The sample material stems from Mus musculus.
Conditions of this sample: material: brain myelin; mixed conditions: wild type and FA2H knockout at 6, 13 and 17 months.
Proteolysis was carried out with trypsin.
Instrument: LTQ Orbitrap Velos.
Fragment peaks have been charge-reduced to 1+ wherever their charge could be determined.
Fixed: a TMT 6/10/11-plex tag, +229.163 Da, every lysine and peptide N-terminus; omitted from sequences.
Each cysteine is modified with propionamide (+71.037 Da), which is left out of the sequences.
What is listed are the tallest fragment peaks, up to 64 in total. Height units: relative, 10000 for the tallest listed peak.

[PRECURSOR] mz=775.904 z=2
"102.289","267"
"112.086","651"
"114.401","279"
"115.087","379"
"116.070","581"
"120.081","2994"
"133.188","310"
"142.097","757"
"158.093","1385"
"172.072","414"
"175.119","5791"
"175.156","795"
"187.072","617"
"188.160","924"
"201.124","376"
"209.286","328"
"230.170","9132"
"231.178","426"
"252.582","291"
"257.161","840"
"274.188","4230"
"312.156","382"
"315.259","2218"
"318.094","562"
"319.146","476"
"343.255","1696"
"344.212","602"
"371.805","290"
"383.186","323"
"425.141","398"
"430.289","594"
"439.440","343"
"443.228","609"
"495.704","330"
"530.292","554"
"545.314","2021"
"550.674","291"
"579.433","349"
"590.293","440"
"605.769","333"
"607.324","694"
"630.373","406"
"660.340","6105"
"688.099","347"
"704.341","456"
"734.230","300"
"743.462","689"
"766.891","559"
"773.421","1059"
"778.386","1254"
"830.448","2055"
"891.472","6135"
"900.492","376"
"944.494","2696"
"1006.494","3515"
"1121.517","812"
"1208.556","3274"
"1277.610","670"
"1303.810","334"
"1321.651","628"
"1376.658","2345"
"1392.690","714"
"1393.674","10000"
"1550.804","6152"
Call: LSDDIGNFGEVR [firm, 99%]
Chemical formula: C64[13C]4H108N17[15N]O23; Theoretical neutral mass: 1549.7939 Da; Explained intensity: 72%; Backbone bonds with an ion: 9 of 11; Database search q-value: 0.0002; Protein: Sodium- and chloride-dependent glycine transporter 1 (Slc6a9, P28571); Residues: 262-273; Residues the ladder does not order: F8-E10
Ion assignments: 175.119 y1, 274.188 y2, 607.324 y5, 778.386 y7, 891.472 y8, 1006.494 y9, 1121.517 y10, 1208.556 y11, 343.255 b1, 430.289 b2, 545.314 b3, 660.340 b4, 773.421 b5, 830.448 b6, 944.494 b7, 1277.610 b10, 158.093 y1-NH3, 257.161 y2-NH3, 443.228 y4-NH3, 590.293 y5-NH3, 704.341 y6-NH3, 315.259 a1, 766.891 precursor-H2O²⁺, 1550.804 precursor, 172.072 int GN, 187.072 int GE, 318.094 int SDD, 112.086 immonium R-NH3, 120.081 immonium F, 230.170 whole tag